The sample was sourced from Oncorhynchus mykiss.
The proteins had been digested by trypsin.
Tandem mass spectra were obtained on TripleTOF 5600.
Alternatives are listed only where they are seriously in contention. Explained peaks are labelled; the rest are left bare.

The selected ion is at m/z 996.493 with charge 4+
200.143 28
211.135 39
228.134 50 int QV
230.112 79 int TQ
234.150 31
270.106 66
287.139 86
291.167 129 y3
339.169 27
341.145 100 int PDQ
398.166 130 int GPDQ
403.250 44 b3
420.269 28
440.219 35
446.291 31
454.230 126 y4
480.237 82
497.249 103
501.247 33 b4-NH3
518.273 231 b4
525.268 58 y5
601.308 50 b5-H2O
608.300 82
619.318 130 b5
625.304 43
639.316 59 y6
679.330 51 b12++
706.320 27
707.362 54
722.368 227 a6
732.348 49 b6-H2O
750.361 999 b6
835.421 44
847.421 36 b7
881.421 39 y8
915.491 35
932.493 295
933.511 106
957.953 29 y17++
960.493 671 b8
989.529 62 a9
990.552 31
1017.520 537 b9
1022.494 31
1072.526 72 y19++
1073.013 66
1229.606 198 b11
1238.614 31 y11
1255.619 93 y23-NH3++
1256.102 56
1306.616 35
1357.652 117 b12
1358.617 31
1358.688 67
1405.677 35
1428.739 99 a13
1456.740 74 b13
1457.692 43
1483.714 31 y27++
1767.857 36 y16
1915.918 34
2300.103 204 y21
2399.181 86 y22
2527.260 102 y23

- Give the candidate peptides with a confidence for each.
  {"RFVDTMPIGPDQVQVGVTQFSNTARDEIELNAYGSK": "secure"}

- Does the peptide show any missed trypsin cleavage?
  n = 2; after R1 and R25.

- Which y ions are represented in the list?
  y3, y4, y5, y6, y8, y11, y16, y17, y19, y21, y22, y23 and y27.

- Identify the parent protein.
  Collagen alpha-3(VI) chain (A0A8C7TCD5), residues 472 to 507; the same sequence is also encoded elsewhere (other genes: 1).

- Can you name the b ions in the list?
  b3, b4, b5, b6, b7, b8, b9, b11, b12 and b13.